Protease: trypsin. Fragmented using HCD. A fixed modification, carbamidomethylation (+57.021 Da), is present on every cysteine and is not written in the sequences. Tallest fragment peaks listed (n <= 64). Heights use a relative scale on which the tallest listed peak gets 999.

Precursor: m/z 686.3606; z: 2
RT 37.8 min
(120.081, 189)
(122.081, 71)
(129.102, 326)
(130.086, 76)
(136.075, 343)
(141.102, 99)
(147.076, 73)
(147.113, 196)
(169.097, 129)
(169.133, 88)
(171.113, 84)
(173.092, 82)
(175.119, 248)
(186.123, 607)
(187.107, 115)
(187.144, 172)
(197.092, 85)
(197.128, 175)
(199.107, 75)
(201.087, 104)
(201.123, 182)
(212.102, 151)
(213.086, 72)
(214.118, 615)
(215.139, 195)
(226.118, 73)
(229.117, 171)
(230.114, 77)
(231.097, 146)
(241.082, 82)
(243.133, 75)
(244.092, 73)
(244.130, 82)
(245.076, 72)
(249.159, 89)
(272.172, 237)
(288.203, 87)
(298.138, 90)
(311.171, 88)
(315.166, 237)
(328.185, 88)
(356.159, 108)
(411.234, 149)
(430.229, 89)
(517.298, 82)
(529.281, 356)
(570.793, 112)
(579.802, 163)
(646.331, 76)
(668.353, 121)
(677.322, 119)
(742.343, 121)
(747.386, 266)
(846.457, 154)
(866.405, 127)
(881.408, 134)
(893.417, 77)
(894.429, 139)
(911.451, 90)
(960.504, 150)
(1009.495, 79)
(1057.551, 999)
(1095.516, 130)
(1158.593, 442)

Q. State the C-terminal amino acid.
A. Lysine [K].

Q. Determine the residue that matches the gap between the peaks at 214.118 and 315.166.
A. The distance between the peaks is 101.048, which fits the residue mass of threonine (T), 101.048.

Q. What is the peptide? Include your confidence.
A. NVTPNVTEEQLK (confidence 99%)

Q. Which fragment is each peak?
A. 147.113: y1 +K | 517.298: y4 +EQL | 747.386: y6 +TE | 846.457: y7 +V | 960.504: y8 +N | 1057.551: y9 +P | 529.281: y9(2+) | 1158.593: y10 +T | 579.802: y10(2+) | 214.118: b2 +NV | 315.166: b3 +T | 129.102: y1-18 | 130.086: y1-17 | 570.793: y10-18(2+) | 197.092: b2-17 | 298.138: b3-17 | 186.123: a2 | 171.113: internal TP-28 | 199.107: internal TP | 201.123: internal VT | 212.102: internal PN | 213.086: internal TE-18 | 231.097: internal TE | 311.171: internal PNV